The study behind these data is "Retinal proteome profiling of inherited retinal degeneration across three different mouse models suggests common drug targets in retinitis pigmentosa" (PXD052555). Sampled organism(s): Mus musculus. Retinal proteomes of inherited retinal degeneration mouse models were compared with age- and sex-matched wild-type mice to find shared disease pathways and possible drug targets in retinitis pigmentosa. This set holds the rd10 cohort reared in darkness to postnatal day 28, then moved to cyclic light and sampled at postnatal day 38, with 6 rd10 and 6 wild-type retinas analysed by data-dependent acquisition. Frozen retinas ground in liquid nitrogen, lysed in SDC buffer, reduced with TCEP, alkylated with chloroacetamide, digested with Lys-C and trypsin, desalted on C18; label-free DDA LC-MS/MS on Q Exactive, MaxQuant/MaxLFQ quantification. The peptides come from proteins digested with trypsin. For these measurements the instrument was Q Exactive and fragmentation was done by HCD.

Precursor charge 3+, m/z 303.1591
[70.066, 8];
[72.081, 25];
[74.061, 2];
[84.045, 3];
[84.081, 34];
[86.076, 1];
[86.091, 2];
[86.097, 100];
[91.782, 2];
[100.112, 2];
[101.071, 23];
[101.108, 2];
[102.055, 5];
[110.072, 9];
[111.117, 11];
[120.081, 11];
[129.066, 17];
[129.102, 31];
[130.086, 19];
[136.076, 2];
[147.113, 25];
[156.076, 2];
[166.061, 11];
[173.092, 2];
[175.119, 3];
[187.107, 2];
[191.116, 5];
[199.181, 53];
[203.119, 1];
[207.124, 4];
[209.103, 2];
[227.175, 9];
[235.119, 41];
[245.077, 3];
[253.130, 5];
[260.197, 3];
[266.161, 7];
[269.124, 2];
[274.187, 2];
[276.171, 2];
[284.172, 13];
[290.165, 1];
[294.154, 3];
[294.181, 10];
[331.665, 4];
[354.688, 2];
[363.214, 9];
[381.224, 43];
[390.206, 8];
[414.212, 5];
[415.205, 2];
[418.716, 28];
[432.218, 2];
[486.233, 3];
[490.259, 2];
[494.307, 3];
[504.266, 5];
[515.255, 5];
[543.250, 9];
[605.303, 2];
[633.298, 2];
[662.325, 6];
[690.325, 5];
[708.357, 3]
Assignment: AGAEREFK
Confidence: 99%
Molecular formula: C39H62N12O13; Theoretical neutral mass: 906.4559 Da; Explained intensity: 35%; Bond coverage: 6 of 7; Organism: Mus musculus; Precursor neutral mass: 906.455 Da; Stretches of unproven order: R5-E6
Fragment annotation:
- 84.08: immonium K-NH3
- 129.10: y1-H2O
- 418.72: y7++
- 147.11: y1
- 101.07: a2
- 130.09: y1-NH3
- 129.07: b2
- 120.08: immonium F
- 294.18: y2
- 390.21: y6++
- 102.06: immonium E
- 414.21: int(GAER)
- 84.05: immonium E-H2O
- 486.23: int(AERE)
- 74.06: y1++
- 101.11: immonium K
- 354.69: y5++
- 276.17: y2-H2O
- 290.17: y4++